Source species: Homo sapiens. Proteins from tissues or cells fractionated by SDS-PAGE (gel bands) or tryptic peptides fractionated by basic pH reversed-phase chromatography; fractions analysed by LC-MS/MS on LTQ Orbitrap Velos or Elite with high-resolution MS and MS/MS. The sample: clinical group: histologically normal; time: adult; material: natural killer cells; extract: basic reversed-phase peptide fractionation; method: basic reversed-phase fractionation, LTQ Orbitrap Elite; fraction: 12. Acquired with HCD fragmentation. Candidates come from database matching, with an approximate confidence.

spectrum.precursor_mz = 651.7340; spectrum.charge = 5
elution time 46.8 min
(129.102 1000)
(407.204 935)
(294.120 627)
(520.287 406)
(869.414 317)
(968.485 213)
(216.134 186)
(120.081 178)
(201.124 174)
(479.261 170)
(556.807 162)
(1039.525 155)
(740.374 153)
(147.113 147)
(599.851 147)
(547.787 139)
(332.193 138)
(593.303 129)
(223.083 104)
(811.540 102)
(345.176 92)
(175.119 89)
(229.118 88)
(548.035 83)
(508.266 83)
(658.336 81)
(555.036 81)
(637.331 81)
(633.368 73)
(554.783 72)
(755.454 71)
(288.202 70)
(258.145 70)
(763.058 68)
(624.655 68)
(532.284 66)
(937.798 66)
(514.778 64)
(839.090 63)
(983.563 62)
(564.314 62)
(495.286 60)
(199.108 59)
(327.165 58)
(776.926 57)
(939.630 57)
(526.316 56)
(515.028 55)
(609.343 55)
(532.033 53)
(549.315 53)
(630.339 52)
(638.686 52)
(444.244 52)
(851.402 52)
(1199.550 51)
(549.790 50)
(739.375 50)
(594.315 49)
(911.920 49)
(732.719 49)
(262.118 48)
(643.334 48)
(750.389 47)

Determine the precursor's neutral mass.
With 1.00728 as the proton mass, (m/z − 1.00728) × 5 = 3253.634 Da.

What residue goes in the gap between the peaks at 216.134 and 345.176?
For a gap of 129.042, the match is glutamate (E), with residue mass 129.043.

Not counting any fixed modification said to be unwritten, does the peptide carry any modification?
Yes, the peptide has carbamidomethylation on C16 and carbamidomethylation on C19.

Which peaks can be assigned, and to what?
y1 (147.113) | y3 (332.193) | y4 (479.261) | y5 (593.303) | y6 (740.374) | y7 (869.414) | y8 (968.485) | y9 (1039.525) | y10 (1199.550) | y15²⁺ (911.920) | y24³⁺ (937.798) | b2 (216.134) | b3 (345.176) | b4 (444.244) | b10²⁺ (526.316) | b11²⁺ (599.851) | b19³⁺ (739.375) | b20³⁺ (763.058) | b22³⁺ (839.090) | y1-H2O (129.102) | y2-NH3 (258.145) | y7-H2O (851.402) | b2-NH3 (199.108) | b3-H2O (327.165) | F immonium (120.081)

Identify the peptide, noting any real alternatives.
SKEVLAGRPLFPHVLC(cam)HNC(cam)AVEFNFGQK
Confidence: 99%
Competing matches: none

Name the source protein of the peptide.
Heterogeneous nuclear ribonucleoprotein U (HNRNPU, Q00839), residues 435 to 462.